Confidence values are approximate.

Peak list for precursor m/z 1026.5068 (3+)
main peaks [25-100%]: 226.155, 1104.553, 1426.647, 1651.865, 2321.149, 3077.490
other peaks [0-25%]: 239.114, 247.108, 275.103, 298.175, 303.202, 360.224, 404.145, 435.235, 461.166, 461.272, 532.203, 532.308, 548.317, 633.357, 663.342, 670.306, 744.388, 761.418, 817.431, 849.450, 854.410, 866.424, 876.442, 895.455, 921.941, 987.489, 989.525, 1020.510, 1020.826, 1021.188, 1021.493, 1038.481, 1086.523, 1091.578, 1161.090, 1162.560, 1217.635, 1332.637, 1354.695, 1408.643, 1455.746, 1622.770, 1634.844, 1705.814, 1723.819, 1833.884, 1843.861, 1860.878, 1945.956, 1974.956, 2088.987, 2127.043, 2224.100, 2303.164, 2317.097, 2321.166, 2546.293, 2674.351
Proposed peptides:
#1 (pyro)-QYEGAPKPPSTATDPVTHIDIDQTATGGVK	99%
Mods: cyclisation to pyroglutamate on the N-terminus
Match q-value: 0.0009
Measured neutral mass: 3076.499 Da
Matched peaks: internal-PK = 226.155; internal-TH = 239.114; a2 = 247.108; b2 = 275.103; internal-PVT = 298.175; y3 = 303.202; y4 = 360.224; b3 = 404.145; internal-PVTH = 435.235; b4 = 461.166; y5 = 461.272; b5 = 532.203; y6 = 532.308; internal-PVTHI = 548.317; y7 = 633.357; internal-PVTHID = 663.342; y8-NH3 = 744.388; y8 = 761.418; y16-H2O^2 = 817.431; b8 = 854.410; y9 = 876.442; b18-H2O^2 = 921.941; b19^2 = 987.489; y10 = 989.525; y20^2 = 1020.510; p-NH3^3 = 1020.826; b10 = 1038.481; y11 = 1104.553; y23^2 = 1161.090; y12 = 1217.635; y13 = 1354.695; b14-H2O = 1408.643; b14 = 1426.647; y14 = 1455.746; b16 = 1622.770; y16-NH3 = 1634.844; y16 = 1651.865; b17-H2O = 1705.814; b17 = 1723.819; b18-NH3 = 1843.861; b18 = 1860.878; b20 = 2088.987; y21 = 2127.043; y22 = 2224.100; y23-H2O = 2303.164; b22 = 2317.097; y23 = 2321.166; y25 = 2546.293; y27 = 2674.351; p = 3077.490

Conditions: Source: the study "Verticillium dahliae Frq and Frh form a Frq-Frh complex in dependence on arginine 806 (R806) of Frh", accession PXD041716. The sample is from Verticillium dahliae JR2. The sample: strain: JR2; material: mycelium; medium: simulated xylem medium; time: 2 days; extract: GFP pull-down eluate. Peptides were generated by digestion with trypsin. The instrument was Q Exactive HF. The software merged each recognised isotope cluster into one peak at charge 1.